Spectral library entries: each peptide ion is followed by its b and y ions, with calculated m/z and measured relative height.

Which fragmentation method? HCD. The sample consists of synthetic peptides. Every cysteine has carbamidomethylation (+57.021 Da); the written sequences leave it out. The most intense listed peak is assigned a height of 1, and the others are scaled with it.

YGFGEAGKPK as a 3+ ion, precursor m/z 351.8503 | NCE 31
147.113, int 0.37 = y1
215.145, int 0.07 = y4^2
221.092, int 0.33 = b2
244.166, int 0.77 = y2
250.663, int 0.09 = y5^2
368.160, int 0.03 = b3
372.261, int 0.14 = y3
417.229, int 0.38 = y8^2
425.182, int 0.08 = b4
429.282, int 0.43 = y4
445.740, int 0.48 = y9^2
454.219, int 0.01 = b9^2
500.319, int 0.69 = y5
629.362, int 0.19 = y6
686.383, int 1.00 = y7

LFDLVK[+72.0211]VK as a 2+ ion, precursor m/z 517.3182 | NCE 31
147.113, int 0.08 = y1
246.181, int 0.12 = y2
261.160, int 0.23 = b2
329.729, int 0.01 = y5^2
376.187, int 0.26 = b3
387.242, int 0.01 = y6^2
444.265, int 0.01 = b7^2
446.297, int 0.36 = y3
460.776, int 0.01 = y7^2
489.271, int 0.02 = b4
545.366, int 0.27 = y4
588.339, int 0.01 = b5
658.450, int 0.25 = y5
773.477, int 1.00 = y6
788.455, int 0.01 = b6
887.524, int 0.01 = b7
920.545, int 0.31 = y7

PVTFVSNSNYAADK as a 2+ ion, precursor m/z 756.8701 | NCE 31
147.113, int 0.15 = y1
197.128, int 1.00 = b2
262.140, int 0.21 = y2
298.176, int 0.61 = b3
333.177, int 0.16 = y3
404.214, int 0.24 = y4
445.245, int 0.37 = b4
534.751, int 0.04 = y10^2
544.313, int 0.06 = b5
567.277, int 0.13 = y5
608.286, int 0.04 = y11^2
631.345, int 0.04 = b6
658.810, int 0.03 = y12^2
681.320, int 0.10 = y6
708.344, int 0.03 = y13^2
745.388, int 0.01 = b7
768.352, int 0.13 = y7
832.420, int 0.01 = b8
882.395, int 0.22 = y8
946.463, int 0.01 = b9
969.427, int 0.86 = y9
1068.496, int 0.42 = y10
1109.526, int 0.01 = b10
1215.564, int 0.20 = y11
1316.612, int 0.57 = y12
1415.680, int 0.07 = y13

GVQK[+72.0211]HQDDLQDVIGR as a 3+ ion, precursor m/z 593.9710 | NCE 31
157.097, int 0.67 = b2
175.119, int 1.00 = y1
232.140, int 0.20 = y2
280.164, int 0.01 = y5^2
285.156, int 0.16 = b3
345.224, int 0.72 = y3
444.293, int 0.52 = y4
458.248, int 0.12 = y8^2
485.272, int 0.16 = b4
490.725, int 0.21 = b8^2
515.762, int 0.35 = y9^2
547.267, int 0.09 = b9^2
559.320, int 0.94 = y5
579.791, int 0.09 = y10^2
622.331, int 0.04 = b5
648.321, int 0.08 = y11^2
668.810, int 0.07 = b11^2
687.378, int 0.36 = y6
748.379, int 0.10 = y12^2
750.389, int 0.03 = b6
800.462, int 0.05 = y7
915.489, int 0.11 = y8
980.443, int 0.25 = b8
1030.516, int 0.18 = y9
1093.527, int 0.19 = b9
1158.575, int 0.03 = y10
1295.634, int 0.04 = y11
1336.613, int 0.02 = b11

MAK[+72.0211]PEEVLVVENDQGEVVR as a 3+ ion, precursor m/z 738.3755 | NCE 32
175.119, int 0.51 = y1
203.085, int 0.03 = b2
274.187, int 0.19 = y2
280.164, int 0.03 = y5^2
344.193, int 0.02 = y6^2
373.256, int 0.25 = y3
379.673, int 0.04 = b6^2
401.706, int 0.01 = y7^2
403.201, int 0.40 = b3
429.207, int 0.15 = b7^2
458.728, int 0.05 = y8^2
485.749, int 0.23 = b8^2
500.254, int 0.02 = b4
502.298, int 0.08 = y4
523.249, int 0.01 = y9^2
535.284, int 0.08 = b9^2
559.320, int 0.32 = y5
572.783, int 0.02 = y10^2
629.296, int 0.05 = b5
687.378, int 0.51 = y6
706.361, int 0.02 = b12^2
758.339, int 0.42 = b6
802.405, int 0.18 = y7
856.414, int 0.01 = b15^2
857.407, int 1.00 = b7
916.448, int 0.71 = y8
970.491, int 0.57 = b8
1045.491, int 0.81 = y9
1069.560, int 0.18 = b9
1144.559, int 0.56 = y10
1243.628, int 0.19 = y11
1297.671, int 0.01 = b11
1356.712, int 0.03 = y12

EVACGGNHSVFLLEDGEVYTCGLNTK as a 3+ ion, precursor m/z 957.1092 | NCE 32
147.113, int 0.66 = y1
229.118, int 0.44 = b2
248.160, int 0.07 = y2
300.155, int 0.24 = b3
362.203, int 0.48 = y3
397.197, int 0.31 = y7^2
413.169, int 0.02 = b8^2
478.729, int 0.10 = y8^2
506.219, int 0.15 = b10^2
517.208, int 0.13 = b5
532.309, int 0.42 = y5
574.229, int 0.02 = b6
579.753, int 0.11 = b11^2
621.295, int 0.09 = y11^2
692.340, int 0.96 = y6
692.838, int 0.35 = b13^2
743.330, int 0.26 = y13^2
757.359, int 0.03 = b14^2
793.387, int 0.90 = y7
825.331, int 0.21 = b8
912.363, int 0.14 = b9
956.451, int 1.00 = y8
1011.431, int 0.73 = b10
1055.519, int 0.36 = y9
1089.494, int 0.02 = b20^2
1091.528, int 0.13 = y19^2
1158.500, int 0.54 = b11
1169.509, int 0.03 = b21^2
1184.562, int 0.29 = y10
1241.583, int 0.30 = y11
1271.584, int 0.19 = b12
1285.586, int 0.10 = y23^2
1356.610, int 0.07 = y12
1384.668, int 0.23 = b13
1485.653, int 0.22 = y13
1598.737, int 0.23 = y14
1685.759, int 0.05 = b16

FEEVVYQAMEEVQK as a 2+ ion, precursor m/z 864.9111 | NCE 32
147.113, int 0.20 = y1
275.171, int 0.10 = y2
277.118, int 1.00 = b2
374.240, int 0.14 = y3
406.161, int 0.89 = b3
503.282, int 0.21 = y4
505.229, int 0.44 = b4
563.266, int 0.01 = y9^2
604.298, int 0.07 = b5
632.325, int 0.11 = y5
763.365, int 0.17 = y6
767.361, int 0.01 = b6
834.403, int 0.23 = y7
895.420, int 0.02 = b7
962.461, int 0.27 = y8
966.457, int 0.01 = b8
1125.525, int 0.68 = y9
1224.593, int 0.38 = y10
1323.661, int 0.07 = y11
1452.704, int 0.03 = y12
1454.651, int 0.01 = b12
1582.709, int 0.01 = b13

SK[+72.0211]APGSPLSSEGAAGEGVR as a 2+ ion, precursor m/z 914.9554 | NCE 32
175.119, int 0.23 = y1
274.187, int 0.01 = y2
288.155, int 0.81 = b2
331.209, int 0.14 = y3
359.193, int 1.00 = b3
423.209, int 0.01 = y9^2
456.245, int 0.02 = b4
460.251, int 0.04 = y4
513.267, int 0.03 = b5
517.273, int 0.09 = y5
566.783, int 0.01 = y12^2
588.310, int 0.13 = y6
600.299, int 0.07 = b6
615.310, int 0.18 = y13^2
658.826, int 0.06 = y14^2
659.347, int 0.07 = y7
687.336, int 0.03 = y15^2
716.369, int 0.22 = y8
735.863, int 0.68 = y16^2
749.855, int 0.01 = b16^2
771.381, int 0.29 = y17^2
778.365, int 0.02 = b17^2
810.436, int 0.03 = b8
845.411, int 0.09 = y9
932.443, int 0.13 = y10
1019.475, int 0.26 = y11
1132.559, int 0.07 = y12
1229.612, int 0.71 = y13
1316.644, int 0.12 = y14
1373.666, int 0.11 = y15
1470.718, int 0.61 = y16
1541.755, int 0.05 = y17

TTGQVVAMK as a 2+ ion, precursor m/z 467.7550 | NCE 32
147.113, int 0.39 = y1
203.103, int 0.47 = b2
278.153, int 0.17 = y2
349.190, int 0.33 = y3
388.183, int 0.21 = b4
448.259, int 0.25 = y4
547.327, int 0.24 = y5
657.357, int 0.01 = b7
675.386, int 0.09 = y6
732.407, int 1.00 = y7
788.397, int 0.01 = b8
833.455, int 0.15 = y8

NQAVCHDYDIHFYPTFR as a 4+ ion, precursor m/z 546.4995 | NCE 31
175.119, int 0.28 = y1
243.109, int 0.32 = b2
260.648, int 0.13 = y4^2
314.146, int 0.07 = b3
322.187, int 0.10 = y2
342.179, int 0.02 = y5^2
423.235, int 0.10 = y3
484.243, int 0.34 = y7^2
494.701, int 0.01 = b8^2
520.288, int 1.00 = y4
537.584, int 0.10 = y12^3
540.785, int 0.37 = y8^2
552.214, int 0.01 = b9^2
590.928, int 0.43 = y13^3
598.298, int 0.04 = y9^2
623.951, int 0.26 = y14^3
647.630, int 0.31 = y15^3
670.293, int 0.07 = b16^3
677.286, int 0.04 = b11^2
679.830, int 0.08 = y10^2
683.351, int 0.64 = y5
690.316, int 0.01 = y16^3
737.344, int 0.21 = y11^2
805.873, int 0.22 = y12^2
830.420, int 0.71 = y6
885.888, int 0.18 = y13^2
967.478, int 0.13 = y7
988.394, int 0.01 = b8
1080.562, int 0.01 = y8
1216.505, int 0.01 = b10
1473.680, int 0.01 = y11

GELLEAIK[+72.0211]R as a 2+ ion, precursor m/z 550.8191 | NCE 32
175.119, int 0.41 = y1
187.071, int 0.62 = b2
280.182, int 0.02 = y4^2
300.155, int 0.61 = b3
375.235, int 0.11 = y2
413.239, int 0.07 = b4
457.787, int 0.02 = y7^2
488.319, int 0.23 = y3
559.356, int 0.59 = y4
688.399, int 1.00 = y5
801.483, int 0.56 = y6
914.567, int 0.16 = y7